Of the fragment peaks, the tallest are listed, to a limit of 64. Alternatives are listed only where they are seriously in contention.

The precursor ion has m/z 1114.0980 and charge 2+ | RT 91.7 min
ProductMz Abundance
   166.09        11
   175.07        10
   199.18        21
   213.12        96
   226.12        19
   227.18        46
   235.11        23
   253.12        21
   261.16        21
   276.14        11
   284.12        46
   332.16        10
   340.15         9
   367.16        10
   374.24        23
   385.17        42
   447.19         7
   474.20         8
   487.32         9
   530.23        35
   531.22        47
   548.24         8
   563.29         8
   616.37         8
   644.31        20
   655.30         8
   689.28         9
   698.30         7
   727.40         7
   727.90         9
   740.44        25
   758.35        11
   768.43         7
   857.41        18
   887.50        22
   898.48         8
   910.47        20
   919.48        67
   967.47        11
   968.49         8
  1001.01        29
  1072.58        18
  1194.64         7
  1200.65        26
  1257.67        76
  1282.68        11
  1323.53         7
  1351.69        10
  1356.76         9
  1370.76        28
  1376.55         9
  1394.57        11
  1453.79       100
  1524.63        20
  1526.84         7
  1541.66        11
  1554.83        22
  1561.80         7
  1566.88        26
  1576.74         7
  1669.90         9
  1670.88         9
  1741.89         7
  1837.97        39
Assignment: LLYPADTPVGN(+0.98)DQLLEILNK
Match confidence: tentative, 50%
Next best: LLYPADTPVGNDQ(+0.98)LLEILNK, tentative, 45%
Protein match: Periostin (POSTN, Q15063); Location: 627-646; Taxon: Homo sapiens
Assignments, assuming the first: a2 at 199.18 | b2 at 227.18 | y2 at 261.16 | internal PAD at 284.12 | internal YPA at 332.16 | y3 at 374.24 | internal PADT at 385.17 | internal YPAD at 447.19 | y4 at 487.32 | y5 at 616.37 | y13++ at 727.40 | y13++ M+1 at 727.90 | y17-H2O++ at 910.47 | y17++ at 919.48 | y18++ at 1001.01 | y10 at 1200.65 | y11 at 1257.67 | y12 at 1356.76 | y13 at 1453.79 | y14 at 1554.83 | y17 at 1837.97

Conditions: Sample: Homo sapiens. The sample: material: lung tissue; clinical group: adjacent non-malignant lung tissue; method: nanoLC-MS/MS, Q Exactive Plus, data-dependent, label-free. For digestion, trypsin was used. The technique used to fragment the peptides was HCD.